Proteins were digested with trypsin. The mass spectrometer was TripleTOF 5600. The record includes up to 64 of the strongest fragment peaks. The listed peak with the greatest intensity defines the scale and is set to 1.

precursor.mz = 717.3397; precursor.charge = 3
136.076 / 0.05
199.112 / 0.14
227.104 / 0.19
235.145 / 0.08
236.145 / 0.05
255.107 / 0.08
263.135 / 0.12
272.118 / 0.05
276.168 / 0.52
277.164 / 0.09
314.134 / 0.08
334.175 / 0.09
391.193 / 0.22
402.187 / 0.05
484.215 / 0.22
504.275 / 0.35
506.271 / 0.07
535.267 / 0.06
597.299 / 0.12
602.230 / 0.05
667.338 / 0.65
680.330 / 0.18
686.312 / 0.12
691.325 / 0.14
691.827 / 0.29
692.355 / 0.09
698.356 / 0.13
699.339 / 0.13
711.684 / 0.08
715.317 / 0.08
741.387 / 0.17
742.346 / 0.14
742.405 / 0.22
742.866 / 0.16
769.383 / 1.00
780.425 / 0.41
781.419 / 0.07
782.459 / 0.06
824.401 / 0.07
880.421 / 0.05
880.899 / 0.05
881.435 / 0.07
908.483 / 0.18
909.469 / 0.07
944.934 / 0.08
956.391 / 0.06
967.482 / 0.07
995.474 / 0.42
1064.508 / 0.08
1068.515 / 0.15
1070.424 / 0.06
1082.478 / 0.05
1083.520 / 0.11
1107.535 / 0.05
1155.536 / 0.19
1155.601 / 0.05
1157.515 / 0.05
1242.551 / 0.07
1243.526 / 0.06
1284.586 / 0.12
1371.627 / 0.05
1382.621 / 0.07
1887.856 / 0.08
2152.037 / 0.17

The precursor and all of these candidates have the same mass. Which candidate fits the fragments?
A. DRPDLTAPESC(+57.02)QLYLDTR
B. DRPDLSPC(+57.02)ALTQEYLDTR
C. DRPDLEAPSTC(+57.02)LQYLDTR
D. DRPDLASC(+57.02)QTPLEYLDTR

Which one? A, DRPDLTAPESC(+57.02)QLYLDTR. Matched b and y fragment ions: 19 for A, 9 for B, 12 for C and 10 for D.

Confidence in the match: 90%
Peaks accounted for:
  136.076 immonium Y
  227.104 int(PE)
  255.107 b_2-NH3
  276.168 y_2
  314.134 int(PES)
  334.175 y_5^2
  391.193 y_3
  484.215 b_4
  504.275 y_4
  597.299 b_5
  667.338 y_5
  680.330 b_6-H2O
  691.325 y_11^2
  698.356 b_6
  741.387 a_7
  742.346 b_13^2
  769.383 b_7
  780.425 y_6
  880.421 b_15^2
  908.483 y_7
  967.482 a_9
  995.474 b_9
  1064.508 b_10-H2O
  1068.515 y_8
  1155.536 y_9
  1242.551 b_11
  1284.586 y_10